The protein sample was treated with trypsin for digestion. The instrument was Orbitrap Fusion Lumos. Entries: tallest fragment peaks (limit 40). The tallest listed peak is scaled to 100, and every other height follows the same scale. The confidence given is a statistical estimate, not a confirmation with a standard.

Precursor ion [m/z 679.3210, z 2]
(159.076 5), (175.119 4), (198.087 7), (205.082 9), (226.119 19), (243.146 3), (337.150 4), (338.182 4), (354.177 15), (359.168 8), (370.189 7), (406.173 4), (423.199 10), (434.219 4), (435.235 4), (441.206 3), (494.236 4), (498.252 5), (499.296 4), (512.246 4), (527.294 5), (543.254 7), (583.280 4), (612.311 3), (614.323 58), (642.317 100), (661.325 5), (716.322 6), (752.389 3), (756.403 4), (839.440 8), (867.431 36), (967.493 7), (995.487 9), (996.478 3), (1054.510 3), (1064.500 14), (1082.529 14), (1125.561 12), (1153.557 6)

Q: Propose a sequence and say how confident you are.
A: DSRPSVPQQSAAD (prob. 99%)

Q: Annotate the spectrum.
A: 205.08 = y2; 716.32 = y7; 359.17 = b3; 543.25 = b5; 642.32 = b6; 370.19 = b7++; 867.43 = b8; 434.22 = b8++; 995.49 = b9; 498.25 = b9++; 1082.53 = b10; 1153.56 = b11; 1064.50 = b10-H2O; 614.32 = a6; 839.44 = a8; 967.49 = a9; 1125.56 = a11; 159.08 = int. SA; 226.12 = int. PQ; 354.18 = int. PQQ; 441.21 = int. PQQS; 512.25 = int. PQQSA; 583.28 = int. PQQSAA

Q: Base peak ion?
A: You are looking at b6 at m/z 642.317, which corresponds to the first 6 residues (DSRPSV), charge 1+.

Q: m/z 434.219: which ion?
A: m/z 434.219 is assigned as b8++, that is, the first 8 residues (DSRPSVPQ), charge 2+.